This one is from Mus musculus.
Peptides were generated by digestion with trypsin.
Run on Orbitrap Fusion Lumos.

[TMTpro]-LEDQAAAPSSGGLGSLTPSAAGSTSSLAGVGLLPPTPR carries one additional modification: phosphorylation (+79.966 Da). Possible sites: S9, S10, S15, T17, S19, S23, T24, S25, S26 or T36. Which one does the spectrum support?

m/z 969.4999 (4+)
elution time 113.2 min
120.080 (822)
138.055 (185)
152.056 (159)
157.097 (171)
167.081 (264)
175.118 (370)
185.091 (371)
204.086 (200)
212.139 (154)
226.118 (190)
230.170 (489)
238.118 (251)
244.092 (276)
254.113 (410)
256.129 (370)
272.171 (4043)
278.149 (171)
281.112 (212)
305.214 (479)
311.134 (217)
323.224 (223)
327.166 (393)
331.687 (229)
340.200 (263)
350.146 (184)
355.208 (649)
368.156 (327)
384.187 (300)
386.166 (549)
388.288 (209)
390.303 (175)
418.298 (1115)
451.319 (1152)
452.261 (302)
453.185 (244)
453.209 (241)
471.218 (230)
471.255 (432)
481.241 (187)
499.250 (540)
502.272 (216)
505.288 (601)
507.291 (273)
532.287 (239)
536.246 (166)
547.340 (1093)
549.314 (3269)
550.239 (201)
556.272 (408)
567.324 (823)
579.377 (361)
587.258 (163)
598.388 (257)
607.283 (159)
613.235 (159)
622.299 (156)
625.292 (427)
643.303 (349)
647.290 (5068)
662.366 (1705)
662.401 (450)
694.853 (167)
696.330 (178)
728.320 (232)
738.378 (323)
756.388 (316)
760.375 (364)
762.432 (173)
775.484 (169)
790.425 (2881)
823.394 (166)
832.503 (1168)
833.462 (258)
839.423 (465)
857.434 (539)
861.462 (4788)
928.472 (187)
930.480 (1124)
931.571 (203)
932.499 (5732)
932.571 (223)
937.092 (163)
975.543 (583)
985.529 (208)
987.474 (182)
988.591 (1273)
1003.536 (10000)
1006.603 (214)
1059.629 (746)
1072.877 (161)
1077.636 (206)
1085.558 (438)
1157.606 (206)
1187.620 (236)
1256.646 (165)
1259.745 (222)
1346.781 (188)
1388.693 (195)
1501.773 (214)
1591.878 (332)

y5 at 647.290, y6 at 760.375 and y8 at 930.480 can be matched with the modification on T36, but not with it on S26. The fragment evidence, y5 at 647.290, y6 at 760.375 and y8 at 930.480, agrees with T36 but not with S25. The ion evidence from y5 at 647.290, y6 at 760.375 and y8 at 930.480 matches a modified T36 and not a modification on T24. The peptide is [TMTpro]-LEDQAAAPSSGGLGSLTPSAAGSTSSLAGVGLLPPT[Phospho]PR, with the modification on T36.

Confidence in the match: confident, 99%
Assignments: b7 1003.54 | b6 932.50 | y5 647.29 | b5 861.46 | y2 272.17 | y5-H3PO4 549.31 | b4 790.43 | b3 662.37 | y10-H3PO4 988.59 | y8-H3PO4 832.50 | y8 930.48 | b1 418.30 | b2 547.34 | y11-H3PO4 1059.63 | y3-H3PO4 355.21 | a7 975.54 | internal-DQAA 386.17 | internal-PSSGGL 499.25 | whole tag 305.21 | y6-H3PO4 662.40 | internal-AAPS 327.17 | internal-PS 185.09 | y1 175.12 | internal-APS 256.13 | y6 760.38 | y17-H3PO4 1591.88 | y4-H3PO4 452.26 | internal-PSAAG 384.19 | internal-DQ 244.09 | internal-PS-H2O 167.08 | a5 833.46 | internal-APS-H2O 238.12 | y3 453.19 | b9 1187.62 | internal-PSAAGS 471.22 | y9-H3PO4 iso1 932.57 | y13-H3PO4 1259.75 | b13 1501.77 | b7-H2O 985.53 | y11 1157.61 | y9-H3PO4 931.57 | y4 550.24 | b12 1388.69 | y14-H3PO4 1346.78 | a1 390.30 | a4 762.43 | internal-GV 157.10 | y7-H3PO4 775.48 | b10-H2O 1256.65